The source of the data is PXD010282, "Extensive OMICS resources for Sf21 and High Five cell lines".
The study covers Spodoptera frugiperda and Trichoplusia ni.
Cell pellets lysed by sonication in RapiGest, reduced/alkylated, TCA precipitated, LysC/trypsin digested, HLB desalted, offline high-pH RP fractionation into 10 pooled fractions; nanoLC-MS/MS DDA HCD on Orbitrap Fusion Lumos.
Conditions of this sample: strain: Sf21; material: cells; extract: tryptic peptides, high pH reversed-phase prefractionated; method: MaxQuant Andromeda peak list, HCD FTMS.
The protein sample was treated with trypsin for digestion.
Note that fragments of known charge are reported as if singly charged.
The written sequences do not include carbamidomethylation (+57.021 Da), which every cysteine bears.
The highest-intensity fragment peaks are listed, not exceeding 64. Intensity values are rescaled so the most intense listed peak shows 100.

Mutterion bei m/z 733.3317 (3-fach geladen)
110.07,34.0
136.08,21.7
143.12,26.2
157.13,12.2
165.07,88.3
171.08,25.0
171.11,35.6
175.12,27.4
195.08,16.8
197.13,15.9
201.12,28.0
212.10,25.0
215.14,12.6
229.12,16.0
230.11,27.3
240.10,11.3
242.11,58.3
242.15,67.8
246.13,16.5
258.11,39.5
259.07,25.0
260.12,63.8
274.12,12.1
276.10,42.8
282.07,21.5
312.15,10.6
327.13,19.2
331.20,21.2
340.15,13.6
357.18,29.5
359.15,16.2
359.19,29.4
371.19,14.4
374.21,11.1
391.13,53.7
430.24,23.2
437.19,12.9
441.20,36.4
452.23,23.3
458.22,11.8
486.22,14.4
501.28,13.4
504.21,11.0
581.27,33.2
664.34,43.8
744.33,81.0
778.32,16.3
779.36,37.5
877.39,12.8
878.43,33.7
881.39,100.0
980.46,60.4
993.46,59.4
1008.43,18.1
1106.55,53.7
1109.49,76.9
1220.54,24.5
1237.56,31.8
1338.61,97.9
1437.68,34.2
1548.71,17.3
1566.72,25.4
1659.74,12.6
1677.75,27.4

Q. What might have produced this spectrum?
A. M(+15.99)QDLQEVTQEVHYENYR
Reliability: 0.99

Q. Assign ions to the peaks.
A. 110.07 (imm. H) | 136.08 (imm. Y) | 175.12 (y1) | 201.12 (VT internal) | 212.10 (b2-CH4SO) | 229.12 (DL internal) | 230.11 (TQ internal) | 240.10 (QE-H2O internal) | 242.15 (LQ internal) | 258.11 (QE internal) | 259.07 (b2-NH3) | 276.10 (b2) | 327.13 (b3-CH4SO) | 357.18 (QDL internal) | 359.15 (TQE internal) | 371.19 (LQE internal) | 391.13 (b3) | 441.20 (y6(2+)) | 452.23 (y3) | 458.22 (QEVT internal) | 486.22 (DLQE internal) | 504.21 (b4) | 581.27 (y4) | 744.33 (y5) | 881.39 (y6) | 980.46 (y7) | 1109.49 (y8) | 1220.54 (y9-NH3) | 1237.56 (y9) | 1338.61 (y10) | 1437.68 (y11) | 1548.71 (y12-H2O) | 1566.72 (y12) | 1677.75 (y13-NH3)